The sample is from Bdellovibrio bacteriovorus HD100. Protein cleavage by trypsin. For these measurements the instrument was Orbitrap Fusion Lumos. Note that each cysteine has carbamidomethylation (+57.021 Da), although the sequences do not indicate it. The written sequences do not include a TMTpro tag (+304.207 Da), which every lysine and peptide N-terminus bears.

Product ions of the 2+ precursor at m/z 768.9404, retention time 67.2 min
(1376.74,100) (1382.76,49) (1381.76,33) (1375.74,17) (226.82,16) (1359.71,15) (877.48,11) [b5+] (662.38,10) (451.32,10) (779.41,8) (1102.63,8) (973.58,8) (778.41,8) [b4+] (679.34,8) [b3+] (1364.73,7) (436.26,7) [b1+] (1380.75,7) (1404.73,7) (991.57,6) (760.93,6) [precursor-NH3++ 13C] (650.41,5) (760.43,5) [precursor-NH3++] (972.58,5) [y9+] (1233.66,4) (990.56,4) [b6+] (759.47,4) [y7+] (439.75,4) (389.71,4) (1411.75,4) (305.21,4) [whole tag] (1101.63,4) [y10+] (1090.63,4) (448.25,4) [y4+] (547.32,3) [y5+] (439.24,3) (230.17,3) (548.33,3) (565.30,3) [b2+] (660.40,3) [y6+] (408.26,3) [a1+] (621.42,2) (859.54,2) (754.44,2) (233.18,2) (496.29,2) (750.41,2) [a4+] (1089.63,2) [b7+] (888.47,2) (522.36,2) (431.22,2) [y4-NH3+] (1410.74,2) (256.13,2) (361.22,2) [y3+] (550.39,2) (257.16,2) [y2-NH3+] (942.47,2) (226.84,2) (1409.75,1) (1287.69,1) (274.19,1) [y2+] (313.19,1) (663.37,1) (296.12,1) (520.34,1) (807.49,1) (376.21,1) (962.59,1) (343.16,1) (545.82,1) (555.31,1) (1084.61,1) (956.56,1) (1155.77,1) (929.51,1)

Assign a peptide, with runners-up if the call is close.
MENVVIVSSVR
Certainty: confident
Could also be: none in contention

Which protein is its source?
Probable acetyl-CoA acetyltransferase (Bd2095, Q6MLB9), residues 1 to 11.

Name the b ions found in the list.
b1, b2, b3, b4, b5, b6 and b7.